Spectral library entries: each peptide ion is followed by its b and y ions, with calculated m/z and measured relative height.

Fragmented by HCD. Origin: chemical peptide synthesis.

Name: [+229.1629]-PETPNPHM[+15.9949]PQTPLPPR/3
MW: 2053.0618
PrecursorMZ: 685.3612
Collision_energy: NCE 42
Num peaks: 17
175.119 130 y1
272.172 40 y2
369.224 230 y3
456.266 250 b2
482.309 30 y4
501.764 90 b7++
557.313 569 b3
575.282 40 b8++
579.361 220 y5
654.366 20 b4
680.409 80 y6
768.409 999 b5
808.468 30 y7
865.462 30 b6
905.520 519 y8
1002.521 30 b7
1052.556 10 y9

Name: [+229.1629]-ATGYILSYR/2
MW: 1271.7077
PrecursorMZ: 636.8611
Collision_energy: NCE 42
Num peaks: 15
175.119 669 y1
301.207 260 b1
338.182 130 y2
402.255 110 b2
425.214 90 y3
459.276 360 b3
538.298 80 y4
622.340 999 b4
651.382 60 y5
735.424 460 b5
814.446 30 y6
848.508 120 b6
871.467 80 y7
935.540 60 b7
972.515 110 y8

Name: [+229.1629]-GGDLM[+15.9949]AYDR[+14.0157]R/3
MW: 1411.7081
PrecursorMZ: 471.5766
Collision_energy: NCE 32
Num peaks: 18
173.121 819 y2++
175.119 190 y1
230.635 30 y3++
312.167 30 y4++
344.213 30 b2
345.236 60 y2
347.685 90 y5++
421.203 10 y6++
459.240 999 b3
477.745 260 y7++
572.324 470 b4
619.805 60 b9++
623.326 30 y4
694.363 20 y5
719.360 40 b5
790.397 30 b6
1068.487 70 b8
1069.510 20 y8

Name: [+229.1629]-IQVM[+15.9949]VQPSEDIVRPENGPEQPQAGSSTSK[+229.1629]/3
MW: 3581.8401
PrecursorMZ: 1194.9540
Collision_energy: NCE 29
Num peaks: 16
343.254 799 b1
376.276 200 y1
471.313 599 b2
570.381 599 b3
717.417 200 b4
795.441 400 y6
866.478 200 y7
944.544 599 b6
1091.589 799 y9
1106.082 999 y19++
1163.595 400 y20++
1182.607 200 b19++
1219.648 200 y10
1246.636 200 b20++
1320.159 799 y23++
1372.698 200 b10

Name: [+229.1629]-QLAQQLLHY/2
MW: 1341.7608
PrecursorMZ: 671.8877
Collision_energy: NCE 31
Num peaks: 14
319.140 869 y2
358.229 90 b1
432.224 120 y3
471.313 120 b2
542.350 220 b3
545.308 40 y4
581.351 310 b8++
670.409 290 b4
673.367 10 y5
798.467 759 b5
872.462 20 y7
911.551 919 b6
985.547 30 y8
1024.635 999 b7

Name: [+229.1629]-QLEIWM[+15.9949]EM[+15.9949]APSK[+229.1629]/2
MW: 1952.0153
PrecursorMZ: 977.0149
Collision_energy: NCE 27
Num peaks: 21
358.229 430 b1
376.276 230 y1
463.308 50 y2
471.313 260 b2
560.361 999 y3
600.355 599 b3
631.398 290 y4
677.341 10 y9++
713.440 649 b4
778.433 140 y5
798.404 20 y11++
899.519 310 b5
907.476 130 y6
1046.554 90 b6
1054.511 90 y7
1175.597 80 b7
1240.590 130 y8
1322.632 50 b8
1393.669 100 b9
1482.717 30 y10
1595.801 30 y11

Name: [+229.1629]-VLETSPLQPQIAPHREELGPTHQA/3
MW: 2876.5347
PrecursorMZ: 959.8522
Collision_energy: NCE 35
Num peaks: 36
178.090 20 y3++
218.114 90 y2
329.239 360 b1
355.172 260 y3
442.323 220 b2
553.273 60 y5
571.365 370 b3
610.294 120 y6
672.413 310 b4
686.342 60 y12++
721.860 20 y13++
723.378 50 y7
759.445 999 b5
852.421 30 y8
856.498 40 b6
890.958 100 y16++
969.582 490 b7
981.464 20 y9
1013.568 30 b16++
1060.056 30 y19++
1078.089 170 b17++
1097.640 699 b8
1134.631 90 b18++
1137.565 50 y10
1163.142 140 b19++
1211.668 40 b20++
1262.192 80 b21++
1274.624 30 y11
1275.159 20 y23++
1322.752 50 b10
1371.676 310 y12
1435.836 30 b11
1442.714 140 y13
1506.873 40 b12
1555.798 60 y14
1780.909 120 y16

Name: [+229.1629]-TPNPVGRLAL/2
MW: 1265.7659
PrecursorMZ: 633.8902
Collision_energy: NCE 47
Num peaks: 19
132.102 80 y1
203.139 90 y2
316.223 20 y3
331.218 729 b1
428.271 10 b2
472.324 40 y4
476.282 90 b7++
529.346 110 y5
532.824 10 b8++
542.314 999 b3
628.414 50 y6
639.366 40 b4
725.467 240 y7
738.435 50 b5
795.456 40 b6
839.510 60 y8
936.562 300 y9
951.557 20 b7
1064.641 10 b8

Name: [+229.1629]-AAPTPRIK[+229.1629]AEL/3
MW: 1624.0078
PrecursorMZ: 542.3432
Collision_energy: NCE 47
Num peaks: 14
132.102 20 y1
301.207 460 b1
372.244 999 b2
412.253 50 b6++
469.297 50 b3
528.342 40 y7++
570.345 200 b4
627.393 30 y9++
662.911 20 y10++
689.440 90 y4
802.524 50 y5
936.583 20 b7
1055.677 10 y7
1253.778 10 y9

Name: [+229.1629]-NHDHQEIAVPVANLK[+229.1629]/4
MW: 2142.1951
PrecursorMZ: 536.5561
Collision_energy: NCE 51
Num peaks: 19
241.140 10 b2++
298.653 50 b3++
330.825 10 b6+++
344.213 80 b1
367.183 440 b4++
376.276 599 y1
431.212 699 b5++
481.272 110 b2
489.360 190 y2
495.733 999 b6++
552.275 180 b7++
587.794 80 b8++
596.299 599 b3
603.403 90 y3
674.440 90 y4
733.358 280 b4
861.417 20 b5
990.459 20 b6
1103.543 20 b7